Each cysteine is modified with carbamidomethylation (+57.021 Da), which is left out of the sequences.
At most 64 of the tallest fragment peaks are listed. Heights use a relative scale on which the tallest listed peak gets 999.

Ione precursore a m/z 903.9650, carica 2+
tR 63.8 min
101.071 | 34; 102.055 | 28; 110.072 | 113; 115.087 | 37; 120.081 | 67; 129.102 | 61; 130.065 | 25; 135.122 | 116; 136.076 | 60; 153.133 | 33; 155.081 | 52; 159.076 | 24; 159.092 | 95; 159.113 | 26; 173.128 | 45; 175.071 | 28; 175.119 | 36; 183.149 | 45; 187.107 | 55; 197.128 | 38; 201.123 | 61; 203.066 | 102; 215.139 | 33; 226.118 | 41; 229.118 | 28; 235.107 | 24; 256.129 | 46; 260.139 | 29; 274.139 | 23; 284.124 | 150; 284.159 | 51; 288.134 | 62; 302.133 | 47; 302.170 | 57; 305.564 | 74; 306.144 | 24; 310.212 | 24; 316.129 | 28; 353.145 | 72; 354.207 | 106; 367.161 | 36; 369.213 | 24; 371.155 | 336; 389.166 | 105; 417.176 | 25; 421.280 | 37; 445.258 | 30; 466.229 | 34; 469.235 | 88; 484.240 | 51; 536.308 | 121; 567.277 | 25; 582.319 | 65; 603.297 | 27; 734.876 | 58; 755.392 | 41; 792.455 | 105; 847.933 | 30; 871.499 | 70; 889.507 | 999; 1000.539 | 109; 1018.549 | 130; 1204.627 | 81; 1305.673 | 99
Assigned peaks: 153.133 (y1+ +K[+6.0201]), 354.207 (y4+ +GGS), 469.235 (y5+ +D), 582.319 (y6+ +L), 792.455 (y8+ +PL), 889.507 (y9+ +P), 445.258 (y9++), 1018.549 (y10+ +E), 1204.627 (y11+ +W), 1305.673 (y12+ +T), 203.066 (b2+ +DS), 302.133 (b3+ +V), 389.166 (b4+ +S), 603.297 (b6+ +IT), 135.122 (y1-H2O+), 871.499 (y9-H2O+), 1000.539 (y10-H2O+), 284.124 (b3-H2O+), 371.155 (b4-H2O+), 484.240 (b5-H2O+), 175.071 (a2+), 274.139 (a3+), 159.113 (internal SV-CO), 173.128 (internal SI-CO), 187.107 (internal SV), 197.128 (internal IT-H2O), 201.123 (internal SI), 215.139 (internal IT), 229.118 (internal LD), 260.139 (internal TW-CO), 284.159 (internal SIT-H2O), 288.134 (internal TW), 302.170 (internal SIT), 316.129 (internal WE), 417.176 (internal TWE), 421.280 (internal PPLL), 536.308 (internal PPLLD), 102.055 (E immonium), 159.092 (W immonium)
Candidates: {"DSVSITWEPPLLDGGSK[+6.0201]": "99%"}
Formula: C74[13C]6H125N19O28
Calculated monoisotopic mass: 1805.9143 Da
Bonds covered: 12 of 16
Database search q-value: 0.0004
Order taken from the database: D1-S2, P10-L11, G14-S16

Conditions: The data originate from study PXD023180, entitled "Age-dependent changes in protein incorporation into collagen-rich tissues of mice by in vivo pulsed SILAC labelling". Organism: Mus musculus. The sample: treatment: pulsed SILAC heavy lysine diet. The protein sample was treated with trypsin for digestion. The data were collected using HCD fragmentation.